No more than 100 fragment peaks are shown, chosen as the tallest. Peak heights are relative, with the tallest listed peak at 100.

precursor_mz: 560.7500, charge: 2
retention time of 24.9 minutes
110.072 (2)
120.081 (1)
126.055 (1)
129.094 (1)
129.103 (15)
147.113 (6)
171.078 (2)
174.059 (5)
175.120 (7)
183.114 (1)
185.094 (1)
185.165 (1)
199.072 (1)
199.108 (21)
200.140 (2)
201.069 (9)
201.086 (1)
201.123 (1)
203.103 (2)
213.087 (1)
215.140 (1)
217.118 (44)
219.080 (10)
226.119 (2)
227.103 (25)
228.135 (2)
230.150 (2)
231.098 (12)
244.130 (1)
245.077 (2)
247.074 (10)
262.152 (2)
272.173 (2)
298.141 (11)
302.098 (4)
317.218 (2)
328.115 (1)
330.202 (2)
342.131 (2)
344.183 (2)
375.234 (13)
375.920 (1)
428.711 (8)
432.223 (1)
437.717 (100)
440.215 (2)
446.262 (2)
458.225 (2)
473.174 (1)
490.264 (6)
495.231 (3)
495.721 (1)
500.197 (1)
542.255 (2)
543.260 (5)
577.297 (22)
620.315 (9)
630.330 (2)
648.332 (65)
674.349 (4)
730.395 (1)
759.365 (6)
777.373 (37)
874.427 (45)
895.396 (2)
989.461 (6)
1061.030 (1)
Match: MDPEASDLSR
Estimated confidence: firm, 99%
PTMs: none
Molecular formula: C44H73N13O19S
Mass error: -1.1 ppm
Intensity explained: 72%
Cleavages seen: 9 of 9
Organism: Homo sapiens
Neutral mass: 1119.485 Da
Residues the ladder does not order: none
Identified fragments: 437.717 -> y8²⁺, 648.332 -> y6, 874.427 -> y8, 777.373 -> y7, 227.103 -> internal-PE, 577.297 -> y5, 199.108 -> internal-PE-CO, 375.234 -> y3, 298.141 -> internal-PEA, 247.074 -> b2, 219.080 -> a2, 428.711 -> y8-H2O²⁺, 175.120 -> y1, 490.264 -> y4, 989.461 -> y9, 759.365 -> y7-H2O, 495.231 -> y9²⁺, 342.131 -> internal-DPE, 262.152 -> y2, 630.330 -> y6-H2O, 500.197 -> internal-PEASD, 213.087 -> internal-DP, 473.174 -> b4, 201.123 -> internal-LS, 185.094 -> internal-DP-CO, 183.114 -> internal-LS-H2O, 201.086 -> internal-EA

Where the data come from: The material is from Homo sapiens. Fragmentation method: HCD.